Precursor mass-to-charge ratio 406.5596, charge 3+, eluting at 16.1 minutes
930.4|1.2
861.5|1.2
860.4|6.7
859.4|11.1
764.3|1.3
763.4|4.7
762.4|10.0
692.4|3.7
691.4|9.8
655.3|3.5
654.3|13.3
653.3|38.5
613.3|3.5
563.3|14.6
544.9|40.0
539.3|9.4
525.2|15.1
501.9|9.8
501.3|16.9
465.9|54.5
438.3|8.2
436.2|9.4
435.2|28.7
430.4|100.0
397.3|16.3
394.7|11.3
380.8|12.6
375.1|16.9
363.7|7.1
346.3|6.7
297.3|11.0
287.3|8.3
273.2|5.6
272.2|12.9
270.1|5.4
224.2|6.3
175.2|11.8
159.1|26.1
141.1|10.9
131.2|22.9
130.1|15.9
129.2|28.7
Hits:
- (ac)-SSAAPAKKPYR, 99%
Mods: acetylation on the N-terminus
Monoisotopic mass: 1216.6564 Da
Bonds covered: 9 of 10
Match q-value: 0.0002
Source protein: Tight junction-associated protein 1 (Tjap1, Q9DCD5)
Protein positions: 2-12
Organism: Mus musculus
Neutral mass: 1216.657 Da
Ions assigned:
930.4|1.2 (y8)
861.5|1.2 (unknown)
860.4|6.7 (y7 iso1)
859.4|11.1 (y7)
764.3|1.3 (unknown)
763.4|4.7 (y6 iso1)
762.4|10.0 (y6)
692.4|3.7 (y5 iso1)
691.4|9.8 (y5)
655.3|3.5 (unknown)
654.3|13.3 (unknown)
653.3|38.5 (unknown)
613.3|3.5 (unknown)
563.3|14.6 (y4)
544.9|40.0 (y10++)
539.3|9.4 (unknown)
525.2|15.1 (unknown)
501.9|9.8 (unknown)
501.3|16.9 (y9++)
465.9|54.5 (y8++)
438.3|8.2 (unknown)
436.2|9.4 (y3 iso1)
435.2|28.7 (y3)
430.4|100.0 (y7++)
397.3|16.3 (unknown)
394.7|11.3 (unknown)
380.8|12.6 (unknown)
375.1|16.9 (unknown)
363.7|7.1 (y10+++)
346.3|6.7 (y5++)
297.3|11.0 (unknown)
287.3|8.3 (y7+++)
273.2|5.6 (unknown)
272.2|12.9 (unknown)
270.1|5.4 (b3-H2O)
224.2|6.3 (unknown)
175.2|11.8 (y1)
159.1|26.1 (unknown)
141.1|10.9 (unknown)
131.2|22.9 (unknown)
130.1|15.9 (unknown)
129.2|28.7 (unknown)

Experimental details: Sample: Mus musculus. The sample: strain: Swiss; material: brain synaptic membrane fraction; time: postnatal day 15. The sample was digested using trypsin. Mass spectrometer Orbitrap Fusion, fragmentation HCD. Fragments were measured at unit resolution, so match them within 0.5 m/z.